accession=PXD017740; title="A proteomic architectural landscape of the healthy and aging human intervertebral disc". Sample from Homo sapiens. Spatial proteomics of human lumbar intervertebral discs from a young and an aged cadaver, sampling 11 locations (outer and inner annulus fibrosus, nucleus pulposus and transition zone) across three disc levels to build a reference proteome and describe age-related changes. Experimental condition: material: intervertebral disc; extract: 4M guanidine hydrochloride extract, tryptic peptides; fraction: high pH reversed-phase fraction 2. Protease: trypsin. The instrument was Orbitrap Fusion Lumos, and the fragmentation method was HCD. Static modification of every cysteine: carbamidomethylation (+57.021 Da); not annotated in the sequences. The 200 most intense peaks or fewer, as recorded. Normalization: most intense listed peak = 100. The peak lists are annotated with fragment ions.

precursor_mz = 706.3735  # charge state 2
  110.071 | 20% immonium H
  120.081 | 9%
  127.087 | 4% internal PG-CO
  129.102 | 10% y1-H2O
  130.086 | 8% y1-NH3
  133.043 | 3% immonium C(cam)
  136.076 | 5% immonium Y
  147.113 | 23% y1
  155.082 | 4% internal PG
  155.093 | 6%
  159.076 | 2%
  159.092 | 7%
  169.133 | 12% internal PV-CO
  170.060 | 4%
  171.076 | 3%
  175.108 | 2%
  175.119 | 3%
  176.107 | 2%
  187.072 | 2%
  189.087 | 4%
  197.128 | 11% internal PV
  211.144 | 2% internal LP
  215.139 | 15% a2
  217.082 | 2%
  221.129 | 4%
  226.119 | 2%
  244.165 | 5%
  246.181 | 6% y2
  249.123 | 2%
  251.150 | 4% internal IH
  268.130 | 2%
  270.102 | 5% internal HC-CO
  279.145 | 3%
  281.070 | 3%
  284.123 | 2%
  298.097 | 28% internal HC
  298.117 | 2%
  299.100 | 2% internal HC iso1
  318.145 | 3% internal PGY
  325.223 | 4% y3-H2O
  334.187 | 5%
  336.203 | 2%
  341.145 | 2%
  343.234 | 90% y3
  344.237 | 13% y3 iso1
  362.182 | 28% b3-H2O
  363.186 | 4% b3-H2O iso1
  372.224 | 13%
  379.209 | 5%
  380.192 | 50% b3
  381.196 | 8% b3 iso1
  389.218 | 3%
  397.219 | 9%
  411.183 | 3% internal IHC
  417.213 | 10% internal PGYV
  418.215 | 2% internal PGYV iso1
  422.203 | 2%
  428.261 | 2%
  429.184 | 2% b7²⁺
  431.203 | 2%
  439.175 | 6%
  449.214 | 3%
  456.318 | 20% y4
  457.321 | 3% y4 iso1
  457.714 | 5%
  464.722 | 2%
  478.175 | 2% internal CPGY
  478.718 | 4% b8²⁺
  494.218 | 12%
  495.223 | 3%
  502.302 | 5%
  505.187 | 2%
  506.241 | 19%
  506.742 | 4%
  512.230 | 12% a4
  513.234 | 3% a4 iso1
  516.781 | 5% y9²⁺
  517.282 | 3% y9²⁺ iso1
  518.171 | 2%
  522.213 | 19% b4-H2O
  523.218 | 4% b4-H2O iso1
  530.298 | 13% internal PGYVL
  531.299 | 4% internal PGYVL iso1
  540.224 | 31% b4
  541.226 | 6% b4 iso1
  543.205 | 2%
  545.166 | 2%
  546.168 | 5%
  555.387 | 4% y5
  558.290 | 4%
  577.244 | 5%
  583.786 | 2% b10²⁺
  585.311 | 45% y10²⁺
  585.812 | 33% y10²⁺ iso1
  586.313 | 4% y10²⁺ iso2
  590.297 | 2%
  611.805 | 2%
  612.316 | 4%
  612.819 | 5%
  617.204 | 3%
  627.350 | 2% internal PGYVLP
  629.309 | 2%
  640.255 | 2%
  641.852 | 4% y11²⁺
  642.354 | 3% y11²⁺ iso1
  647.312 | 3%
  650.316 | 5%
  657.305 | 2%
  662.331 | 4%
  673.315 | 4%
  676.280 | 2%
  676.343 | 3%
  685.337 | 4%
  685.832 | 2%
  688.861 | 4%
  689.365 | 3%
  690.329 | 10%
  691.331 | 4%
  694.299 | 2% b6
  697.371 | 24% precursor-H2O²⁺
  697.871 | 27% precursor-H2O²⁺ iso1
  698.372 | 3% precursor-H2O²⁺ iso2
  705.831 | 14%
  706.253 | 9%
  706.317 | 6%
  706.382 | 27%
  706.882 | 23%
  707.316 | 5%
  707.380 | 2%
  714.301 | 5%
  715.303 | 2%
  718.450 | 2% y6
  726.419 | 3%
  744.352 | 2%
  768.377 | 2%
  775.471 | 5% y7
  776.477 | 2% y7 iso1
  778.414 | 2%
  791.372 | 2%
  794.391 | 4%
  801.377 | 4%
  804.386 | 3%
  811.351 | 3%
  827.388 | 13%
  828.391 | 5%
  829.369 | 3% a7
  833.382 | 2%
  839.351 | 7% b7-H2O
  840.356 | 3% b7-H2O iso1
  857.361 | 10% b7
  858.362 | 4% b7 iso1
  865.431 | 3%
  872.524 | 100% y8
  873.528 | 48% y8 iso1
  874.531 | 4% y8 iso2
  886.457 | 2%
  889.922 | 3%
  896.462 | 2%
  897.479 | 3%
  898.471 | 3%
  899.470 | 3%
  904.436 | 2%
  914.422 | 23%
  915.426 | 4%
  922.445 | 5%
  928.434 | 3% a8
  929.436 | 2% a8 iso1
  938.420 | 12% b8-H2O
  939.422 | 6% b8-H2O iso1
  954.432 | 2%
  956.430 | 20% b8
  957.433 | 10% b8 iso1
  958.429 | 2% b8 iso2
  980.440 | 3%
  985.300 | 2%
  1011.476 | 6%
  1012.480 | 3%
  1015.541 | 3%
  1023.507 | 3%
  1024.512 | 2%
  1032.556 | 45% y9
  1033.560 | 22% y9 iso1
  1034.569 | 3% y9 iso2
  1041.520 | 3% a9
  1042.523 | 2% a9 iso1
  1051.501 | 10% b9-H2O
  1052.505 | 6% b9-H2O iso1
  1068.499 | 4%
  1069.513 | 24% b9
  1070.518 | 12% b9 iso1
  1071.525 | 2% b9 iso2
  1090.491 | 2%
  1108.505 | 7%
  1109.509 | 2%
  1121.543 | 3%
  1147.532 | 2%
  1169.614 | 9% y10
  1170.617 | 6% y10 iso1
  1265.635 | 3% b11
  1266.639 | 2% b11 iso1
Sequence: EIHCPGYVLPVK 99%
Molecular formula: C65H102N16O17S
Calculated monoisotopic mass: 1410.7330 Da
Mass error: -0.4 ppm
Share of listed intensity explained: 68%
Bond coverage: 11 of 11
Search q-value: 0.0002
Source protein: Cartilage intermediate layer protein 2 (CILP2, Q8IUL8)
Protein positions: 447-458
Organism: Homo sapiens